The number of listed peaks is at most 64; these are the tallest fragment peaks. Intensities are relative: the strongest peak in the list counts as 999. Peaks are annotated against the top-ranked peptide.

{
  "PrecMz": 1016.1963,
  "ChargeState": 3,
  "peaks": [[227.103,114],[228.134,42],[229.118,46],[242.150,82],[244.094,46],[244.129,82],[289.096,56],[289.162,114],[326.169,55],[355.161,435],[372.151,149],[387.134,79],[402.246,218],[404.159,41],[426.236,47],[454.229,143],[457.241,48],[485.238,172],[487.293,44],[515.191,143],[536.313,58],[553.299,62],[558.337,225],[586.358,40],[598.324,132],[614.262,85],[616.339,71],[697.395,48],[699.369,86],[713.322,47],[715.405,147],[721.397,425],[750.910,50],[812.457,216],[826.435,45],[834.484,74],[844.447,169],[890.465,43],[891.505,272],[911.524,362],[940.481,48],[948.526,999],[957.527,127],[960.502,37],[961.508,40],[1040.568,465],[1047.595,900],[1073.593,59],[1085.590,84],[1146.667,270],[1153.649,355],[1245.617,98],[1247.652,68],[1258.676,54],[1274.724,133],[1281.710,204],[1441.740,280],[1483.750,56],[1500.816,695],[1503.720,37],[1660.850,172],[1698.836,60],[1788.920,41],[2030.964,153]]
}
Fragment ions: {"y2": 289.162, "y3": 402.246, "y5": 558.337, "y6": 721.397, "y7": 834.484, "y8": 891.505, "y9": 948.526, "y10": 1047.595, "y11": 1146.667, "y12": 1274.724, "y14": 1500.816, "y14 2+": 750.910, "y15": 1660.850, "y16": 1788.920, "b10": 1258.676, "int EP": 227.103, "int QV": 228.134, "int VE": 229.118, "int IQ": 242.150, "int QC(cam)": 289.096, "int PEQ": 355.161, "int C(cam)PE": 387.134, "int PEQV": 454.229, "int PIYL": 487.293, "int QC(cam)PE": 515.191, "int PEQVV": 553.299, "int PIYLV": 586.358, "int PIYLVE": 715.405}
Hits:
  LM(cam)EPIYLVEIQC(cam)PEQVVGGIYGVLNR [0.35]
  (cam)-LMEPIYLVEIQC(cam)PEQVVGGIYGVLNR [0.10]
  LME(cam)PIYLVEIQC(cam)PEQVVGGIYGVLNR [0.05]
  LMEPIYLVE(cam)IQC(cam)PEQVVGGIYGVLNR [0.05]
Same sequence; the site is what is uncertain.

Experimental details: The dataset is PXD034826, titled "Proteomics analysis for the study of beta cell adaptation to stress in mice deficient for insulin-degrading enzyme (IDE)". Species of origin: Mus musculus. Experimental condition: strain: NOD; material: pancreatic islets. Enzyme used for proteolysis: trypsin. Measured on timsTOF. Note that fragments of known charge are reported as if singly charged.